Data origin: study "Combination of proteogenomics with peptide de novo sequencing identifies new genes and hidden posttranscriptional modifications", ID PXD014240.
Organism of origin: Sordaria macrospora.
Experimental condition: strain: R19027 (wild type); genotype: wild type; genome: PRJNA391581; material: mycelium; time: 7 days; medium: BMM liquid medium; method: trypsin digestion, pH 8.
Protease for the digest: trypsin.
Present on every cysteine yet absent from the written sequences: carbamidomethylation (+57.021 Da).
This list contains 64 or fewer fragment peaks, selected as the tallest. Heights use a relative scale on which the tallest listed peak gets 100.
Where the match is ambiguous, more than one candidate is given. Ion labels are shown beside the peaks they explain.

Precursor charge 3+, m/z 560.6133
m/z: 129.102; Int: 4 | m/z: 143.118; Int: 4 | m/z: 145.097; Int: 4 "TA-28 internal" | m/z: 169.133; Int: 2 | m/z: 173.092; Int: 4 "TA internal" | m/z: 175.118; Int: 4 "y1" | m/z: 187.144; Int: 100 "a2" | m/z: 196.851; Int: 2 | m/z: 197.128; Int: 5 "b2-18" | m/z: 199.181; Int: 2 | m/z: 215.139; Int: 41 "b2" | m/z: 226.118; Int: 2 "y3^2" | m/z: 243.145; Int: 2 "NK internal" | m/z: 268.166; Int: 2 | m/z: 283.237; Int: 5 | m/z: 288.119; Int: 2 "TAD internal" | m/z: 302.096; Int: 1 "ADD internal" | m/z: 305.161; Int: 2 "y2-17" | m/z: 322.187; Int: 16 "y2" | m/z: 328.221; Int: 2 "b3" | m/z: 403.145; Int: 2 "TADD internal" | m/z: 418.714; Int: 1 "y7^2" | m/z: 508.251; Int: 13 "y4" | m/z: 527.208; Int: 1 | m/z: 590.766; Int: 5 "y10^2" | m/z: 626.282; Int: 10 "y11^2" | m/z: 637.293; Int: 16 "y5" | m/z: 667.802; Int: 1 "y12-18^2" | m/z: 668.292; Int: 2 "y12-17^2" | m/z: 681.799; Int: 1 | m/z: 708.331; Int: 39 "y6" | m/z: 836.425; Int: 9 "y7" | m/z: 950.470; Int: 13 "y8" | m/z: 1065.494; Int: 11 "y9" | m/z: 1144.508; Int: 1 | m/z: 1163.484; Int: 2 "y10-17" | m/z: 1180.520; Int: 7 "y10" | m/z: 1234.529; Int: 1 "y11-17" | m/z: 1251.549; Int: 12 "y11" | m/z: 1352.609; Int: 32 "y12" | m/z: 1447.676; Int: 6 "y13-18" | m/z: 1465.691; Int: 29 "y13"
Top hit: TLLTADDNKAEGEFR 99%
Formula: C71H114N20O27; Monoisotopic mass: 1678.8162 Da; Precursor mass error: +1.1 ppm; Intensity explained: 94%; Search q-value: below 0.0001; Protein match: Phosphoribosylformylglycinamidine synthase (SMACR_03769, A0A8S8ZIR4); Residues: 398-412; Taxon: Sordaria macrospora; Order not shown by the fragments: T1-L2